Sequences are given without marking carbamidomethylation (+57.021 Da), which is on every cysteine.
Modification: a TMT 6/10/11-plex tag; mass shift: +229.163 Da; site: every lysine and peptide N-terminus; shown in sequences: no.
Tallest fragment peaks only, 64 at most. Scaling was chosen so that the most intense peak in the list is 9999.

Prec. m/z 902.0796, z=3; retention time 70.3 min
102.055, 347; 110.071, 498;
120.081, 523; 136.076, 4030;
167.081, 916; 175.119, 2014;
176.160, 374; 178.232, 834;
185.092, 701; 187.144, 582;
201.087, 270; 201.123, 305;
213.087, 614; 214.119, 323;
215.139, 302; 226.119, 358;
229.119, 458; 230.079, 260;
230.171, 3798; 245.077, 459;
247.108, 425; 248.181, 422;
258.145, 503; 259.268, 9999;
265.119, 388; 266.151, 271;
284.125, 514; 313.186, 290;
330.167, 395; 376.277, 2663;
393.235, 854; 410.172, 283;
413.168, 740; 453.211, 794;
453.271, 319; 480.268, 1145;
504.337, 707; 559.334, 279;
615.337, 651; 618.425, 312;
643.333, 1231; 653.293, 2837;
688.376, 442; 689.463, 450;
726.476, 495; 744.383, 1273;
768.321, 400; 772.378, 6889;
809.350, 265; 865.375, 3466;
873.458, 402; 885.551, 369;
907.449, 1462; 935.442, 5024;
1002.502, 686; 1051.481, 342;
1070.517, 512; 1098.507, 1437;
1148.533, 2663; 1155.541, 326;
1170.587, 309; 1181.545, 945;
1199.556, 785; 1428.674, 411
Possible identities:
#1 YSYEYYTLDEPSVPDAEYDR (prob. 99%)
Molecular formula: C120[13C]4H171N24[15N]O43 | Calculated monoisotopic mass: 2703.2067 Da | Precursor error: +3.8 ppm | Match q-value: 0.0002 | Protein: DNA ligase (ligA, O31498) | Neutral mass: 2703.217 Da
Peak identities: y1 = 175.119, y3 = 453.211, y5 = 653.293, y6 = 768.321, y7 = 865.375, y9 = 1051.481, y10 = 1148.533, b1 = 393.235, b2 = 480.268, b3 = 643.333, b4 = 772.378, b5 = 935.442, b6 = 1098.507, b7 = 1199.556, b7-18 = 1181.545, a3 = 615.337, a4 = 744.383, a5 = 907.449, a6 = 1070.517, int(PS-18) = 167.081, int(PS) = 185.092, int(TL-28) = 187.144, int(AE) = 201.087, int(LD-28) = 201.123, int(PD) = 213.087, int(TL) = 215.139, int(LD) = 229.119, int(DE) = 245.077, int(YT-18) = 247.108, int(YT) = 265.119, int(PDA) = 284.125, int(TLD) = 330.167, int(PDAE) = 413.168, E immonium = 102.055, Y immonium = 136.076, tag ion = 230.171

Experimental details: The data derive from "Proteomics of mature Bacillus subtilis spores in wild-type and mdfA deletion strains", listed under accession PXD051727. The sample analysed here came from Bacillus subtilis PY79. Sample details: strain: PY79; material: mature spores; extract: high pH reversed-phase peptide fraction; fraction: 1. enzyme=trypsin. Acquisition instrument: Orbitrap Fusion.